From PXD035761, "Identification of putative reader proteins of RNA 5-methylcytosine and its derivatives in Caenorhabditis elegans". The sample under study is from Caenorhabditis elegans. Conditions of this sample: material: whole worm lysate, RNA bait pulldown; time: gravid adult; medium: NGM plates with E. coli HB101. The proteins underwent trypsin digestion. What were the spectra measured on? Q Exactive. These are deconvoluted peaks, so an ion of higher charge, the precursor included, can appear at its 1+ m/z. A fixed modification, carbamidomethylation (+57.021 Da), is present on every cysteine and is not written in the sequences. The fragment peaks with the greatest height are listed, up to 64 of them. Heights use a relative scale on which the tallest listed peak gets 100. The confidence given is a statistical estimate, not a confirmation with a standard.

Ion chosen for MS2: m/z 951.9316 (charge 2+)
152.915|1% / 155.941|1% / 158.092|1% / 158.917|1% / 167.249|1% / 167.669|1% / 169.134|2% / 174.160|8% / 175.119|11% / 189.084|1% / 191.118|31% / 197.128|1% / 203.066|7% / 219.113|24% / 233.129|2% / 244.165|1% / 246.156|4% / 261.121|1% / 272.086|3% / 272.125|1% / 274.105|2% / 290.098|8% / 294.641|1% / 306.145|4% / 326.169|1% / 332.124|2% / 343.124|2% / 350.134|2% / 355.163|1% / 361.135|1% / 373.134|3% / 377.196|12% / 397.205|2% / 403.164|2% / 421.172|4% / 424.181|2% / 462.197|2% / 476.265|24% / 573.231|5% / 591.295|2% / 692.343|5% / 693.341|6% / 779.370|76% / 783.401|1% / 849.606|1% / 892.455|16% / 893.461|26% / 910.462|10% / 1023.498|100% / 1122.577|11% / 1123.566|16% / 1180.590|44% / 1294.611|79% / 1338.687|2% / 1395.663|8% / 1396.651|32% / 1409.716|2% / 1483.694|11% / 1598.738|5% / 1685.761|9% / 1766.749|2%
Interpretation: AFSDSTN[Deamidated]GVMISTDVMAR
How sure: 0.40
Competing matches: none in contention
Observed mass: 1901.849 Da
Peaks accounted for:
1023.498 → y9
1294.611 → y12
779.370 → y7
191.118 → a2
219.113 → b2
476.265 → y4
892.455 → y8
377.196 → y3
175.119 → y1
290.098 → int. SDS
1395.663 → y13
203.066 → int. SD
692.343 → y6
306.145 → b3
421.172 → b4
246.156 → y2
272.086 → int. SDS-18
274.105 → int. TN[Deamidated]G
403.164 → b4-18
350.134 → int. FSD
332.124 → int. FSD-18
591.295 → y5
272.125 → int. N[Deamidated]GV
361.135 → int. STN[Deamidated]G
158.092 → y1-17